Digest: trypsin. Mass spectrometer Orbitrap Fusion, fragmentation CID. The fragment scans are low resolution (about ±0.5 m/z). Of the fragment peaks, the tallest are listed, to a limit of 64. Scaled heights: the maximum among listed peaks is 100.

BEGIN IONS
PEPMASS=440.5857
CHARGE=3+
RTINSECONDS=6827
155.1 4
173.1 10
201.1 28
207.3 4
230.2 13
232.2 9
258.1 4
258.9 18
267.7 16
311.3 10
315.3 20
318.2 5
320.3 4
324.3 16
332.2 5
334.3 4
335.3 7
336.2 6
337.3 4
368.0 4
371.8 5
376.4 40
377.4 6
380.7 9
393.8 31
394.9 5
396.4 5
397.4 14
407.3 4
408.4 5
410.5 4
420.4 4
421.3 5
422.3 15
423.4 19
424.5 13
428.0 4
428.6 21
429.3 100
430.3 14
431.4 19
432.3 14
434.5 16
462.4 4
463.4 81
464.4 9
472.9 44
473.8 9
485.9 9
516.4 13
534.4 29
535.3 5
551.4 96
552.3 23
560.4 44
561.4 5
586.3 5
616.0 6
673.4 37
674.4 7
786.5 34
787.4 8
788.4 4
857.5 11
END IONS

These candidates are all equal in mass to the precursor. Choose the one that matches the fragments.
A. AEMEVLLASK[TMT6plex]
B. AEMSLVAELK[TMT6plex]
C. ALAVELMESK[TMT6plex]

Option A. Tally of matched b and y ions: 14 for A, 6 for B and 4 for C.

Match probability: 0.99
Identified fragments: y1 +K[TMT6plex] 376.4, y2 +S 463.4, y2^2 232.2, y3 +A 534.4, y4^2 +L 324.3, y5^2 +L 380.7, y8^2 +MEV 560.4, b2 +AE 201.1, b3 +M 332.2, b6 +EVL 673.4, b7 +L 786.5, b7^2 393.8, b8 +A 857.5, b8^2 429.3, b9^2 +S 472.9, y3-H2O 516.4, y7-H2O^2 485.9, y8-H2O^2 551.4, b8-H2O^2 420.4, a2 173.1, y1 isotope 377.4, y2 isotope 464.4, y3 isotope 535.3, b6 isotope 674.4, b7 isotope 787.4